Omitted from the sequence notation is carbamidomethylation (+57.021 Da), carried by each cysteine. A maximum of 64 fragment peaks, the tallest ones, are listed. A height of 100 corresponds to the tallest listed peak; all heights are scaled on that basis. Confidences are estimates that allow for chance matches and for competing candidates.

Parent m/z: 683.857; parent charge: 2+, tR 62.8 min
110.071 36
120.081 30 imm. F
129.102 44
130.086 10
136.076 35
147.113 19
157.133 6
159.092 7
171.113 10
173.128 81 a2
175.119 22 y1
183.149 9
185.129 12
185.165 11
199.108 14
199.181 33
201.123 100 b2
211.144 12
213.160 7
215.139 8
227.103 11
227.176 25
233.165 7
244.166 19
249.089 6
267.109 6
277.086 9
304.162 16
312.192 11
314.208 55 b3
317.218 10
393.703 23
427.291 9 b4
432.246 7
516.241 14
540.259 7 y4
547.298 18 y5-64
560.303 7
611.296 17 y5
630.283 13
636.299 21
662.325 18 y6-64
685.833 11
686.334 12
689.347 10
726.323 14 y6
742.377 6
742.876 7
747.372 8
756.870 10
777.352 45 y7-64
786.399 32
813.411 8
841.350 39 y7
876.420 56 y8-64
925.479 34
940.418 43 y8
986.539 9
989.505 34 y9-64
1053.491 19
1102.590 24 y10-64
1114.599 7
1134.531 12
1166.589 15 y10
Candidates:
1. TVLLVDDAAFM(+15.99)R: 99%
Mods: oxidation on M11
Elemental formula: C60H99N15O19S
Theoretical neutral mass: 1365.6962 Da
Share of listed intensity explained: 49%
Bonds covered: 8 of 11
Order not fixed by the main ion series: T1-V2, A9-M11

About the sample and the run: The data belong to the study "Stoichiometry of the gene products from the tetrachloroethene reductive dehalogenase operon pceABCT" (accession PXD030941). Source organism: Dehalobacter restrictus. The protease used was trypsin. Precursors were fragmented using HCD; instrument: Orbitrap Exploris 480.